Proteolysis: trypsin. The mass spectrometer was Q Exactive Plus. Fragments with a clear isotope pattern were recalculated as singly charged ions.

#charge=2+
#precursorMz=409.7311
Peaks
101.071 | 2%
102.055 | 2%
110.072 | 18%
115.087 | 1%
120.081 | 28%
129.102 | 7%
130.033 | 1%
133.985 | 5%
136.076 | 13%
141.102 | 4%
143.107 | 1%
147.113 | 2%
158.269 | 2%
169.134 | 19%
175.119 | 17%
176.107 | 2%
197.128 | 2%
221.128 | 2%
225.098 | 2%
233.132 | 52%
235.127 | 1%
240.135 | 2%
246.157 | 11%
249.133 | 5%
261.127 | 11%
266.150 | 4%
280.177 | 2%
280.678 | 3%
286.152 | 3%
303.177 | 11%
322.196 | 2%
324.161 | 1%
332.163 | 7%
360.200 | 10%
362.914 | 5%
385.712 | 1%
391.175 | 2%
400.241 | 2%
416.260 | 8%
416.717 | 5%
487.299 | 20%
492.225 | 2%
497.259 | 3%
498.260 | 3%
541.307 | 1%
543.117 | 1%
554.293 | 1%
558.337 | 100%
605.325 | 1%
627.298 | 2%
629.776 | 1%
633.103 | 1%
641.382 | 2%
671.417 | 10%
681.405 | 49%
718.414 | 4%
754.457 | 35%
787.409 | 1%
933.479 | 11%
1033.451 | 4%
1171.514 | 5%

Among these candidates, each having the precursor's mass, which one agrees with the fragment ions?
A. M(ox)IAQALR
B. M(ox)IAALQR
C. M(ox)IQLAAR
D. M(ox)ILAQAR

The answer is B.

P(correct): 99%
Peak identities: 101.071: imm Q, 175.119: y1, 197.128: b2-CH4SO, 233.132: a2, 261.127: b2, 286.152: y2-NH3, 303.177: y2, 332.163: b3, 416.260: y3, 487.299: y4, 541.307: y5-NH3, 558.337: y5, 671.417: y6